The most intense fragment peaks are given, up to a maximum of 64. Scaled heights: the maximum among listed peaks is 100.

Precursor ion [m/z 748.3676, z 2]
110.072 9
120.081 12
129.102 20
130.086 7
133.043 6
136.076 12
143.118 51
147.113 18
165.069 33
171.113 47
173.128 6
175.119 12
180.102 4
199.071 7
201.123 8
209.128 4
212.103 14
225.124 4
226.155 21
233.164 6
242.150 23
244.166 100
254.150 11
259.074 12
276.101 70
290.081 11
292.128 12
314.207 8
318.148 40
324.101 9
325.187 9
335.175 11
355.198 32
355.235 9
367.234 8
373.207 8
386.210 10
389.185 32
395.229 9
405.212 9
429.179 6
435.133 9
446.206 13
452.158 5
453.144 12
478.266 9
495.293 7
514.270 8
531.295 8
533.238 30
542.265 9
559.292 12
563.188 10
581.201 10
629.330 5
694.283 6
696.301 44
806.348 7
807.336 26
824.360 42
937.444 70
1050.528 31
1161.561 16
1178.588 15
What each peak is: 129.10 [y1-H2O], 130.09 [y1-NH3], 133.04 [imm. C(cam)], 136.08 [imm. Y], 143.12 [a2], 147.11 [y1], 171.11 [b2], 226.16 [y2-H2O], 242.15 [int(QL)], 244.17 [y2], 254.15 [b3-CH4SO], 276.10 [int(M(ox)Q)], 290.08 [int(C(cam)E)], 292.13 [int(QY)], 318.15 [b3], 324.10 [int(YC(cam))], 355.20 [y3-H2O], 355.24 [int(QLI)], 373.21 [y3], 389.19 [int(IM(ox)Q)], 405.21 [int(IQY)], 429.18 [b4-NH3], 435.13 [int(YC(cam)E-H2O)], 446.21 [b4], 452.16 [int(QYC(cam))], 453.14 [int(YC(cam)E)], 495.29 [b5-CH4SO], 531.30 [a5], 533.24 [y4], 542.27 [b5-NH3], 559.29 [b5], 581.20 [int(QYC(cam)E)], 696.30 [y5], 806.35 [y6-H2O], 807.34 [y6-NH3], 824.36 [y6], 937.44 [y7], 1050.53 [y8], 1161.56 [y9-NH3], 1178.59 [y9]
Best hit: GIM(ox)QLIQYC(cam)EPK, 99%
Mods: oxidation on M3 and carbamidomethylation on C9 | Molecular formula: C65H106N16O20S2 | Monoisotopic mass: 1494.7211 Da | Mass error: -0.3 ppm | Matched intensity: 80% | Bonds covered: 10 of 11 | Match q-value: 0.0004 | Observed mass: 1494.721 Da | Residues whose order the peaks leave open: G1-I2

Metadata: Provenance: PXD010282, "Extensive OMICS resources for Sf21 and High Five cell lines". Organisms in this study: Spodoptera frugiperda and Trichoplusia ni. Experimental condition: strain: Sf21; material: cells; extract: tryptic peptides, high pH reversed-phase prefractionated; method: MaxQuant Andromeda peak list, HCD FTMS. Protein digestion was performed with trypsin. Fragments with a clear isotope pattern were recalculated as singly charged ions.